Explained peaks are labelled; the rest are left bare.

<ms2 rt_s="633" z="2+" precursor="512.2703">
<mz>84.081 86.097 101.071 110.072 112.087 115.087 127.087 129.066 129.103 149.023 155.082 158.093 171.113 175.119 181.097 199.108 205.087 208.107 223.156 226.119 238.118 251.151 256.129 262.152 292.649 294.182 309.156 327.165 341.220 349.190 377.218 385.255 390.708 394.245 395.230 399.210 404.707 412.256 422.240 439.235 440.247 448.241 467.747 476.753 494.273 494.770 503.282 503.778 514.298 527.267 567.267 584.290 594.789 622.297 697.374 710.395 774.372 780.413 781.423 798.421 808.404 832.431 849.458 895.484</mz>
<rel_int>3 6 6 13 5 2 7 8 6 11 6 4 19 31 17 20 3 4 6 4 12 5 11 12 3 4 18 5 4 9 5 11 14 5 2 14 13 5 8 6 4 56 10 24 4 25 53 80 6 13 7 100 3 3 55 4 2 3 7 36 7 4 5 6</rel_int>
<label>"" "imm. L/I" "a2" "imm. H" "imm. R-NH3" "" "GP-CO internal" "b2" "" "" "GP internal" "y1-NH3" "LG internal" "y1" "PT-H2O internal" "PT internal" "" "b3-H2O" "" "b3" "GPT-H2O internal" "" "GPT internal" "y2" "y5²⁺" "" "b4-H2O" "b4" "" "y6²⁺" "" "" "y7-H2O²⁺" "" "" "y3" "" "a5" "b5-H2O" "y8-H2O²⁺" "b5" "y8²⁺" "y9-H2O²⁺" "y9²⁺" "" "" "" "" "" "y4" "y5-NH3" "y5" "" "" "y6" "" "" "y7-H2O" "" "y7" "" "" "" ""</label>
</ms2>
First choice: AGPTLGQHSR
Assignment confidence: confident
Alternatives: none
Modifications: none
Formula: C42H70N16O14
Calculated monoisotopic mass: 1022.5257 Da
Precursor error: +0.3 ppm
Matched intensity: 67%
Cleavages seen: 9 of 9
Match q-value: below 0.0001
Protein's organism: Frankia alni
Residues the ladder does not order: none

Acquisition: Species sampled: Frankia alni ACN14a. Sample details: strain: ACN14a. Proteolysis was carried out with trypsin. Instrument = Q Exactive.